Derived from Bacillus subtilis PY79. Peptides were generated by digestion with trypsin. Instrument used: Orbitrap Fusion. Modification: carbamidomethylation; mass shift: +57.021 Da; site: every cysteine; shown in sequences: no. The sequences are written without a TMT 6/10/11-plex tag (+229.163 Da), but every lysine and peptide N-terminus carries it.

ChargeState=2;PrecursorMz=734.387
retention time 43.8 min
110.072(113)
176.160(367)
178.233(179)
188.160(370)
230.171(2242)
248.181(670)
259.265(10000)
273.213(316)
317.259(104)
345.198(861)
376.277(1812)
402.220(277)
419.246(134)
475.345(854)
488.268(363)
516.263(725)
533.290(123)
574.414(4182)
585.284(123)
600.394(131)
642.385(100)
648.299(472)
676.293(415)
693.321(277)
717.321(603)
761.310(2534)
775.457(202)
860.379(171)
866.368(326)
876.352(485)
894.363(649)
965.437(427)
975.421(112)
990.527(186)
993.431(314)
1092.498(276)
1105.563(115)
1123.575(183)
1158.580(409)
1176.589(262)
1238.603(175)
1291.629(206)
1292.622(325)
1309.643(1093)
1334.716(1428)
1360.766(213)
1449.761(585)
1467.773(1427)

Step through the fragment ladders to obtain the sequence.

The precursor ion (m/z 734.387, charge 2+) has a neutral mass of 1466.759 Da.

We read the y series from the C-terminus, starting from water plus a proton (19.018):
y1 376.277: +357.259 = K(+229.16)
y2 475.345: +99.068 = V
y3 574.414: +99.069 = V
y? 1123.575: +549.161 = an open gap
Difference between MH+ and the last y ion: 344.19 = D with the terminal +229.16

With a proton (1.007) as the starting point, the b ladder from the N-terminus reads:
b1 345.198: +344.191 = D with the terminal +229.16
b2 402.220: +57.022 = G
b3 516.263: +114.043 = N
b4 676.293: +160.030 = C(+57.02)
b? 894.363: +218.070 = a gap that could be A + M(+15.99), or M + S
b? 993.431: +99.068 = V
b? 1092.498: +99.067 = V
End of the b ladder to MH+ - H2O: 357.26 = K(+229.16)

That gives DGNC{218.070}VVK; these steps do not settle the rest.

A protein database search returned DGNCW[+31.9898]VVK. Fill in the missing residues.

W[+31.9898] weighs 218.069, for the gap of 218.070.
Total: 1466.759 Da calculated, 1466.759 Da from the precursor.

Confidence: strong, 90%
Marked peaks:
intact tag	230.171
b1	345.198
y1	376.277
b2	402.220
y2	475.345
a3	488.268
b3	516.263
y3	574.414
a4	648.299
b4	676.293
y4-NH3	775.457
a5	866.368
b5-H2O	876.352
b5	894.363
a6	965.437
b6-H2O	975.421
b6	993.431
b7	1092.498
y7	1123.575
p	1467.773